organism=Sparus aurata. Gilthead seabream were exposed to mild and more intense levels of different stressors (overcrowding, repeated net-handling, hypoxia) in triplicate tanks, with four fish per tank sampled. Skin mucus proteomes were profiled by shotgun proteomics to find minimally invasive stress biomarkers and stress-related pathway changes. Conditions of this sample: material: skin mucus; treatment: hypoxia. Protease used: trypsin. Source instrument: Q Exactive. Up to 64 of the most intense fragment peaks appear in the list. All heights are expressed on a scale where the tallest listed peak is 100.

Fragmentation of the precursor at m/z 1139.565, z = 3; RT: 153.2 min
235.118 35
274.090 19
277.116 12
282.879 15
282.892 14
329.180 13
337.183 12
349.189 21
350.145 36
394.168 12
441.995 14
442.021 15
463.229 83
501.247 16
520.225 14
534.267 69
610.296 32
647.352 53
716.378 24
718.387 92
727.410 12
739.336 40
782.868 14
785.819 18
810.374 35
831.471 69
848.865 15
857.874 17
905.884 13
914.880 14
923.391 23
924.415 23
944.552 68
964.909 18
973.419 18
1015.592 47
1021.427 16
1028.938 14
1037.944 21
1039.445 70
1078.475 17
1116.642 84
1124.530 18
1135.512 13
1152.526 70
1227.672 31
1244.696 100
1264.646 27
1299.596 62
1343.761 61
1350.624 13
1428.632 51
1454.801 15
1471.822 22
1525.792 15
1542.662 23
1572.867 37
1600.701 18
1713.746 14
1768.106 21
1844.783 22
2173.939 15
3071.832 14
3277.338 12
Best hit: PHDIFEANDLFENGNMTQVQTALLALANMAK [firm]
Calculated mass: 3415.6541 Da | Bonds covered: 24 of 30 | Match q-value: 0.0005 | Source protein: Calponin (cnn2, A0A671UK19) | Protein positions: 99-129 | Species: Sparus aurata | Measured neutral mass: 3415.673 Da | Residues the ladder does not order: P1-H2, N13-N15, A27-N28, M29-K31
Peak labels: y3 349.189 | y5 534.267 | y6 647.352 | y7 718.387 | y8 831.471 | y9 944.552 | y10 1015.592 | y11 1116.642 | y12 1244.696 | y13 1343.761 | y14 1471.822 | y15 1572.867 | b2 235.118 | b3 350.145 | b4 463.229 | b5 610.296 | b6 739.336 | b7 810.374 | b8 924.415 | b9 1039.445 | b9^2 520.225 | b10 1152.526 | b11 1299.596 | b12 1428.632 | b15 1713.746 | b16 1844.783 | b17^2 973.419 | y12-17 1227.672 | y14-17 1454.801 | y14-18^2 727.410 | b9-18 1021.427 | b15-17^2 848.865 | b17-17^2 964.909 | b18-17^2 1028.938 | b19-17^2 1078.475 | a10 1124.530 | int FE 277.116 | int TQV 329.180